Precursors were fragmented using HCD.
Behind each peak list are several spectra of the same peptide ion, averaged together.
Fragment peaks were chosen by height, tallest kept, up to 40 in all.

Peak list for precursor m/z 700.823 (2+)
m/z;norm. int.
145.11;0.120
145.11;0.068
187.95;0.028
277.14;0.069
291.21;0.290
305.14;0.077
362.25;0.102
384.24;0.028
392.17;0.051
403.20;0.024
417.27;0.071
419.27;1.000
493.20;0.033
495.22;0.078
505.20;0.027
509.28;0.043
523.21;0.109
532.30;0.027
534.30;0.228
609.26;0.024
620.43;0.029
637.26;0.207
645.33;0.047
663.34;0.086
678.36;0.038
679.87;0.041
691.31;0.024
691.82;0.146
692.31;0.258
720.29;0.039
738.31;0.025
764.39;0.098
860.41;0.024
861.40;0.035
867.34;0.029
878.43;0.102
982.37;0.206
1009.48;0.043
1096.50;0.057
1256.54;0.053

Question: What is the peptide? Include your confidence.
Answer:
  [+144.1021]-C[+57.0215]SMNTEDGAK[+144.1021] 0.99

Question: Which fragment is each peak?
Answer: 291.21 is y1; 362.25 is y2; 419.27 is y3; 534.30 is y4; 663.34 is y5; 764.39 is y6; 878.43 is y7; 1009.48 is y8; 1096.50 is y9; 305.14 is b1; 392.17 is b2; 523.21 is b3; 637.26 is b4; 738.31 is b5; 867.34 is b6; 982.37 is b7; 645.33 is y5-H2O; 861.40 is y7-NH3; 505.20 is b3-H2O; 720.29 is b5-H2O; 277.14 is a1; 495.22 is a3; 609.26 is a4; 691.82 is p-H2O^2; 692.31 is p-NH3^2; 145.11 is whole tag